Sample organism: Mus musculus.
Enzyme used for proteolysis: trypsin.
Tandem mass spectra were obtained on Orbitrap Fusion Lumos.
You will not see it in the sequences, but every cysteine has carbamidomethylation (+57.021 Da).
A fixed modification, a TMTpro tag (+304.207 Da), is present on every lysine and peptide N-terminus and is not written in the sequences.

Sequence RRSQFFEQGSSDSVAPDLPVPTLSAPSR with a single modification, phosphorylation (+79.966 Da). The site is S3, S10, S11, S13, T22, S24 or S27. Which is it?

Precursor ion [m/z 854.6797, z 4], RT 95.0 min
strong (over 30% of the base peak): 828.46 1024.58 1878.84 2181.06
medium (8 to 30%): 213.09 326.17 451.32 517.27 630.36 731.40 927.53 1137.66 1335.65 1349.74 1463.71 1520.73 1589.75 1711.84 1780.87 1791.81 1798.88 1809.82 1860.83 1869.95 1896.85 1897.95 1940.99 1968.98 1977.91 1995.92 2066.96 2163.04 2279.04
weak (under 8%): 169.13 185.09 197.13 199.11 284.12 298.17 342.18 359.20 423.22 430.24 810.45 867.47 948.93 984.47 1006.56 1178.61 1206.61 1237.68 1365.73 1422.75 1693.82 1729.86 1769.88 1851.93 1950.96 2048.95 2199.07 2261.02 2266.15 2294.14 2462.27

The modification must be on S3, not on S10, to fit b6 at 1206.61, b7 at 1335.65 and b8 at 1463.71. For b6 at 1206.61, b7 at 1335.65 and b8 at 1463.71, S3 gives a match and placement on S11 gives none. What is seen for b7 at 1335.65, b8 at 1463.71 and b12 at 1809.82 fits S3 and does not fit S13. Site assignment: S3 (RRS(ph)QFFEQGSSDSVAPDLPVPTLSAPSR).

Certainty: confident, 99%
Peak annotations: internal PV-CO at 169.13, internal PS at 185.09, internal PV at 197.13, internal PT at 199.11, internal PD at 213.09, internal APD at 284.12, internal VPT at 298.17, internal PDL at 326.17, y3-NH3 at 342.18, y3 at 359.20, internal PDLP at 423.22, y4 at 430.24, y5 at 517.27, y6 at 630.36, y7 at 731.40, y8-H2O at 810.45, y8 at 828.46, y9 at 927.53, b13(2+) at 948.93, y10-H2O at 1006.56, y10 at 1024.58, y11 at 1137.66, a6 at 1178.61, b6 at 1206.61, b7-H3PO4 at 1237.68, b7 at 1335.65, y13 at 1349.74, b8-H3PO4 at 1365.73, b9-H3PO4 at 1422.75, b8 at 1463.71, b9 at 1520.73, b10-H2O at 1589.75, b12-H3PO4 at 1711.84, b12-H2O at 1791.81, b13-H3PO4 at 1798.88, b12 at 1809.82, b13-H2O at 1878.84, b13 at 1896.85, b14-H3PO4 at 1897.95, b15-H3PO4 at 1968.98, b14-H2O at 1977.91, b14 at 1995.92, b15-H2O at 2048.95, b15 at 2066.96, b17-H3PO4 at 2181.06, b17-H2O at 2261.02, b17 at 2279.04, b18-H3PO4 at 2294.14